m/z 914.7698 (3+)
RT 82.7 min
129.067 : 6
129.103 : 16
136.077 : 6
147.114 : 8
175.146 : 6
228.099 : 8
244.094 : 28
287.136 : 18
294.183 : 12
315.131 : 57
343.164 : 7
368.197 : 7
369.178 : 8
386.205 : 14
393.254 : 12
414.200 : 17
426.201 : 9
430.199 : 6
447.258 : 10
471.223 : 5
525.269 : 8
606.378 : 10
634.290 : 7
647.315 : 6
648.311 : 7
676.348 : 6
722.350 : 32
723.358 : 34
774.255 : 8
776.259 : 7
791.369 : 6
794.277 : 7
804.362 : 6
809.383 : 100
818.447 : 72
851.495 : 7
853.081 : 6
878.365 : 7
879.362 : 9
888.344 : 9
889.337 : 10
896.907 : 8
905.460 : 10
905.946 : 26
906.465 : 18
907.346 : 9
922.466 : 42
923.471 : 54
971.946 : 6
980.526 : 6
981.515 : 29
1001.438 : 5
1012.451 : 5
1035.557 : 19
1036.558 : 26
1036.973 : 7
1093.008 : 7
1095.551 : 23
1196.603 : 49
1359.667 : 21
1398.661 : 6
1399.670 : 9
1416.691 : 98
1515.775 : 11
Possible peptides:
1) DAKDKLESEMEDAYHEHQANLLR [0.90]
PTMs: none | Elemental formula: C115H180N34O42S | Theoretical neutral mass: 2741.2715 Da | Precursor mass error: +5.9 ppm | Bond coverage: 6 of 22 | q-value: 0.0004 | Source protein: Splicing factor, proline- and glutamine-rich (SFPQ, P23246) | Position in protein: 514-536 | Organism: Homo sapiens | Observed mass: 2741.288 Da | Order not shown by the fragments: D1-D4, L6-E7, S8-D12, A13-H15, H17-R23
Explained peaks:
1093.008,y18(2+)
851.495,y7
136.077,Imm-Y
676.348,y11(2+)
804.362,b14-H2O(2+)
971.946,y16(2+)
980.526,y8
430.199,b4

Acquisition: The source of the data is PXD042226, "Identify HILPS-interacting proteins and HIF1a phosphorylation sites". organism=Homo sapiens. Experimental condition: material: RNA pull-down eluate; treatment: bait: biotinylated sense HILPS RNA. Digestion protease: trypsin. Instrument used: Q Exactive. Fragmentation used: HCD.